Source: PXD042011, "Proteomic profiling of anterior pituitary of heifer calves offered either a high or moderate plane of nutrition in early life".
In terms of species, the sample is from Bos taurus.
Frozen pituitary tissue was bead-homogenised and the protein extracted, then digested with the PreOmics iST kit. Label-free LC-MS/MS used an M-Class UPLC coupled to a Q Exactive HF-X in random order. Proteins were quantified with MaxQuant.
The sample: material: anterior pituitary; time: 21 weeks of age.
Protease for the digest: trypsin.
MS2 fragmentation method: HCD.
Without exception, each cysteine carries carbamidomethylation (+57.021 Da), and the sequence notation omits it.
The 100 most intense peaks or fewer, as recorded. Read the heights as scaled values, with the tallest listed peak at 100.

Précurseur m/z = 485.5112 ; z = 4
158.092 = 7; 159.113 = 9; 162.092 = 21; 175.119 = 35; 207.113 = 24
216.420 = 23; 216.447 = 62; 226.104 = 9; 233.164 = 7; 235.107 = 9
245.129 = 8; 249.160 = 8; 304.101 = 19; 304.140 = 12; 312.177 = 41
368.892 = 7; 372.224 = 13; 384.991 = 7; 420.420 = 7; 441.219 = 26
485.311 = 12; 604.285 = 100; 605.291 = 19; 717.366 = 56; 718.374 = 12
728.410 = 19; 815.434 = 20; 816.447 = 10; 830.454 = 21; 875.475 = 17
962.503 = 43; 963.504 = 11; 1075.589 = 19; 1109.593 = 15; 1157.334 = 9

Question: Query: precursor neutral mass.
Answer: Using (m/z − 1.00728) × 4, the mass is 1938.016 Da.

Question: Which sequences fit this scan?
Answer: FSVDRPFLFLIYEHR
How sure: 99%

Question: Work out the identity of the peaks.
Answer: 158.092 -> y1-NH3, 175.119 -> y1, 207.113 -> a2, 235.107 -> b2, 245.129 -> PF internal, 312.177 -> y2, 441.219 -> y3, 604.285 -> y4, 605.291 -> y4 isotope, 717.366 -> y5, 718.374 -> y5 isotope, 830.454 -> y6, 962.503 -> b8, 963.504 -> b8 isotope